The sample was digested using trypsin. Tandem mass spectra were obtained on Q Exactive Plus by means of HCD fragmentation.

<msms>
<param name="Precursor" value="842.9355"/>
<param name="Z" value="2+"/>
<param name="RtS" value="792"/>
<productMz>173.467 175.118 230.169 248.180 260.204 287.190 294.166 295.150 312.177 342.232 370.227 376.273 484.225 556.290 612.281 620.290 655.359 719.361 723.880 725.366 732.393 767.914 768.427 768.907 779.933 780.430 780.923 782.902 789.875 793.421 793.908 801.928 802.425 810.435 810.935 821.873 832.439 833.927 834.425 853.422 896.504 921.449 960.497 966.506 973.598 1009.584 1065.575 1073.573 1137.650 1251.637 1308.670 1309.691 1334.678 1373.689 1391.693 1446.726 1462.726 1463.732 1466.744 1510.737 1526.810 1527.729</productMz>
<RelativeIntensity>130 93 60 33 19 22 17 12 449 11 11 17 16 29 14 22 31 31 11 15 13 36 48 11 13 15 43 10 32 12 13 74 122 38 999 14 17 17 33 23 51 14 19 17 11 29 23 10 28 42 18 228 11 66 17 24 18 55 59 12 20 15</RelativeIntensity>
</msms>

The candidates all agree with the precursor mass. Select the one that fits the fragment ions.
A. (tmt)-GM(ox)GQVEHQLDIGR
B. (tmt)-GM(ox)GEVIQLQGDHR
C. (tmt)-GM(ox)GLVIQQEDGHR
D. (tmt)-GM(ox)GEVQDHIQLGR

The answer is B. Totals of matched b and y ions: 4 for A, 17 for B, 7 for C and 8 for D.

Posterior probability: 99%
Peak labels:
ion	m/z
y1	175.118
tag ion	230.169
b1	287.190
y2-H2O	294.166
y2-NH3	295.150
y2	312.177
b2-CH4SO	370.227
y4	484.225
b4-CH4SO	556.290
y5	612.281
b4	620.290
b5-CH4SO	655.359
b5	719.361
y6	725.366
precursor-CH4SO(2+)	810.935
b6	832.439
precursor-H2O(2+)	833.927
precursor-NH3(2+)	834.425
y7	853.422
b7-CH4SO	896.504
b7	960.497
y8	966.506
b8-CH4SO	1009.584
y9	1065.575
b8	1073.573
y11	1251.637
b11-CH4SO	1309.691
y12-CH4SO	1334.678
b11	1373.689
b12	1510.737